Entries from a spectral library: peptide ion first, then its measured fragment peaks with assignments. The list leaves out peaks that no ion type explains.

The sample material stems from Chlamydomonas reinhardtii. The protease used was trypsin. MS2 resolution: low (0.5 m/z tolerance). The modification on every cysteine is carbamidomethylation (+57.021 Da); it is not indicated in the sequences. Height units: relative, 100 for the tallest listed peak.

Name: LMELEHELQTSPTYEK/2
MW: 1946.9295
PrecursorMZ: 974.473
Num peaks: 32
637.4 85 y5
638.3 31 y5 isotope
667.1 35 y11++
724.4 55 y6
753.4 43 b6
825.6 69 y7
826.5 32 y7 isotope
852.6 48 y14++
882.4 65 b7
883.5 39 b7 isotope
918.3 21 y15++
953.5 57 y8
954.6 24 y8 isotope
965.7 42 prec-H2O++
995.6 56 b8
996.7 39 b8 isotope
1066.6 80 y9
1067.6 52 y9 isotope
1123.7 60 b9
1124.7 41 b9 isotope
1195.7 66 y10
1196.8 51 y10 isotope
1206.7 33 b10-H2O
1207.8 23 b10-H2O isotope
1224.8 26 b10
1293.7 37 b11-H2O
1311.7 45 b11
1312.8 34 b11 isotope
1332.7 100 y11
1333.7 74 y11 isotope
1461.9 26 y12
1462.8 26 y12 isotope
Estimated probability: 99%

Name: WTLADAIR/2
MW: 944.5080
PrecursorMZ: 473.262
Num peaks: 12
175.1 16 y1
260.2 10 a2
271.1 13 y2-NH3 or b2-NH3
288.2 42 b2 or y2
359.2 21 y3
383.2 21 b3-H2O
464.0 62 prec-H2O++
545.3 34 y5
546.3 9 y5 isotope
658.4 100 y6
659.4 36 y6 isotope
759.5 12 y7
Estimated probability: 99%

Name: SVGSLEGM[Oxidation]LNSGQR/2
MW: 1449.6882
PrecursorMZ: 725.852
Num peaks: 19
360.2 12 y3
426.3 13 b5-H2O
447.2 39 y4
555.3 22 b6-H2O
561.4 59 y5
633.0 80 y12++
674.4 31 y6
675.3 18 y6 isotope
716.7 90 prec-H2O++
759.4 13 b8-H2O
821.4 22 y7
872.3 22 b9-H2O
878.5 100 y8
879.5 38 y8 isotope
1004.5 14 b10
1007.5 68 y9
1008.5 32 y9 isotope
1120.6 17 y10
1276.7 12 b13
Estimated probability: 99%

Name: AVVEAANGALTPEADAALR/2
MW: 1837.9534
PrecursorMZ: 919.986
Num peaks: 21
685.6 11 y14++
712.4 7 b8
766.4 13 b9-NH3
783.5 19 b9
784.4 12 b9 isotope
842.5 100 y8
878.5 6 b10-H2O
879.5 13 b10-NH3
884.5 9 y18++
896.6 30 b10
943.6 62 y9
979.6 10 b11-H2O
980.6 24 b11-NH3
981.6 14 b11-NH3 isotope
997.6 39 b11
1056.7 26 y10
1127.7 6 y11
1184.7 10 y12
1298.8 6 y13
1369.8 13 y14
1370.9 9 y14 isotope
Estimated probability: 99%